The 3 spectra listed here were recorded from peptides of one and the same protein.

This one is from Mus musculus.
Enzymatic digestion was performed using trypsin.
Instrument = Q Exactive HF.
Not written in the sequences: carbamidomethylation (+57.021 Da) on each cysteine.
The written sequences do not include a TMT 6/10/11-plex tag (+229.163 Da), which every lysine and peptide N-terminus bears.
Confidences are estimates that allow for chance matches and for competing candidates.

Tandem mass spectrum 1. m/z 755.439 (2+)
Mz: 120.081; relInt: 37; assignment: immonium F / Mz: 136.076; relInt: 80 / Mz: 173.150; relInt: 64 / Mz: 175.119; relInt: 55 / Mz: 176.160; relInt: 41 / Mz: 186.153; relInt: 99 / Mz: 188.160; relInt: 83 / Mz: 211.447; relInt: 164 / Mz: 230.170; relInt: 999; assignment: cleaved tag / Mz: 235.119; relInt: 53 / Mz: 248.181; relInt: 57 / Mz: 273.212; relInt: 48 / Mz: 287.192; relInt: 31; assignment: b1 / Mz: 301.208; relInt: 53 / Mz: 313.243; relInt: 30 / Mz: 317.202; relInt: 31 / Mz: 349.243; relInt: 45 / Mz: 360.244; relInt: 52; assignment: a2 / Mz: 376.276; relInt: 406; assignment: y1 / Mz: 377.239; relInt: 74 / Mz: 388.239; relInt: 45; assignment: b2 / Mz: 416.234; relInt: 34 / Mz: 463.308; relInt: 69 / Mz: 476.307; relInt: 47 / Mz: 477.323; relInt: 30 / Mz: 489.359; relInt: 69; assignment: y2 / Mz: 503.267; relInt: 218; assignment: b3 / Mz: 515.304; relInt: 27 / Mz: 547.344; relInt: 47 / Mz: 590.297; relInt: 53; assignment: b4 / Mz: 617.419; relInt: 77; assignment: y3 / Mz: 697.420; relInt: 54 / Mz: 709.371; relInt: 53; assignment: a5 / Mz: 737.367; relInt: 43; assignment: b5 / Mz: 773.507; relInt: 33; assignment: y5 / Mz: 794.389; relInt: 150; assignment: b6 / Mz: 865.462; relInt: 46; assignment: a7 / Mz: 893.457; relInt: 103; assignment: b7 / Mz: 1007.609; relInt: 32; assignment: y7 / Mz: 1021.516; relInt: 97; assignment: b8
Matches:
  GTDSFGVQIK (99%)

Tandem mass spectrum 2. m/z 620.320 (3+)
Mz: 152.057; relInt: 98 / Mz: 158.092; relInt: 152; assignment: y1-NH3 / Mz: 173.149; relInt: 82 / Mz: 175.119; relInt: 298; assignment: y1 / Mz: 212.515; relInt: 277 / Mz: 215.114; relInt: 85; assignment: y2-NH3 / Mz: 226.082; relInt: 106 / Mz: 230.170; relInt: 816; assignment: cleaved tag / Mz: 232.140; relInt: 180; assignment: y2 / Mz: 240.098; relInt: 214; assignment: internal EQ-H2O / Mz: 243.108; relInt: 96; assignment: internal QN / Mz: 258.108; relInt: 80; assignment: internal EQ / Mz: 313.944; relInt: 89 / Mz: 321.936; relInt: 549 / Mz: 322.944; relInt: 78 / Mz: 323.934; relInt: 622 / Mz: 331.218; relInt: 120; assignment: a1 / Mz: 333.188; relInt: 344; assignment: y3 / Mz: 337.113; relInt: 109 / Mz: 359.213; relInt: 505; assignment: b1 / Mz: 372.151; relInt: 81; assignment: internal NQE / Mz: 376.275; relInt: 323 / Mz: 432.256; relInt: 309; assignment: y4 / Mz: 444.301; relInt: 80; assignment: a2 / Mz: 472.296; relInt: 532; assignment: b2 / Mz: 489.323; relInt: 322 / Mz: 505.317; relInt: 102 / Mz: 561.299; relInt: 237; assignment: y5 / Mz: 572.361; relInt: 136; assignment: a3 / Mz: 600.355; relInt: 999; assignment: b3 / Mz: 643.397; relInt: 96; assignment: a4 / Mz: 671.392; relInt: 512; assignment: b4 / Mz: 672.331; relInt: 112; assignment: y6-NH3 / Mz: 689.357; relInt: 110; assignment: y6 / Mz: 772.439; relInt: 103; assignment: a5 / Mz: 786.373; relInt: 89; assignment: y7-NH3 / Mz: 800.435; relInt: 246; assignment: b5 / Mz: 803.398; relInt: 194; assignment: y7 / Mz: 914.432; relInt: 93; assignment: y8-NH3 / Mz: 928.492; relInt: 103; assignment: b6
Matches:
  ELQAEQQNQEVTGR (99%)

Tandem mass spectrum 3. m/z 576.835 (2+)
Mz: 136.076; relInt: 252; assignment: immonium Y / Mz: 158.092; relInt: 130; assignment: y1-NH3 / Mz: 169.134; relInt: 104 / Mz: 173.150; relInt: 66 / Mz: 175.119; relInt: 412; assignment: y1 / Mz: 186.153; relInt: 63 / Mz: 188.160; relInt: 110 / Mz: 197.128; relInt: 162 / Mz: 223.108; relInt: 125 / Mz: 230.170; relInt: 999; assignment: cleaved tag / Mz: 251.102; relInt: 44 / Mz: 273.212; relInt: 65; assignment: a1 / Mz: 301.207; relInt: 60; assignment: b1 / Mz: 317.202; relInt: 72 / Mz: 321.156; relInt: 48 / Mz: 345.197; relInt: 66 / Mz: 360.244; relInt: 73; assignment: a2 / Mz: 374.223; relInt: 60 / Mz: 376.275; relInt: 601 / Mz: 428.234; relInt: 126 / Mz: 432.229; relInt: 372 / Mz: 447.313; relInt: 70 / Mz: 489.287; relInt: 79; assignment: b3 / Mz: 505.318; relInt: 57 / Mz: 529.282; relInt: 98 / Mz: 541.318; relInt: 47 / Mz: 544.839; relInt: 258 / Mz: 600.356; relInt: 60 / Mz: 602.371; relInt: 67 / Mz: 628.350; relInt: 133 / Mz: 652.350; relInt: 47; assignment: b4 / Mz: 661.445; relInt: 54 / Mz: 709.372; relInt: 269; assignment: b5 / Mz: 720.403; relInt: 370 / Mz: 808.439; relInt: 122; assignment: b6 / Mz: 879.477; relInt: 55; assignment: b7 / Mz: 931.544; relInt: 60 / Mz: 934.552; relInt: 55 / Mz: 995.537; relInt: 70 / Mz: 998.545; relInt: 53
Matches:
  ASTYGVAVR (99%)

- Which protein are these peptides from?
  Cingulin (Cgn, P59242).

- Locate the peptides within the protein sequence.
  ASTYGVAVR (42-50), GTDSFGVQIK (68-77), ELQAEQQNQEVTGR (631-644).

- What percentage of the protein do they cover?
  The protein has 1191 residues and they cover 33 of them (3%).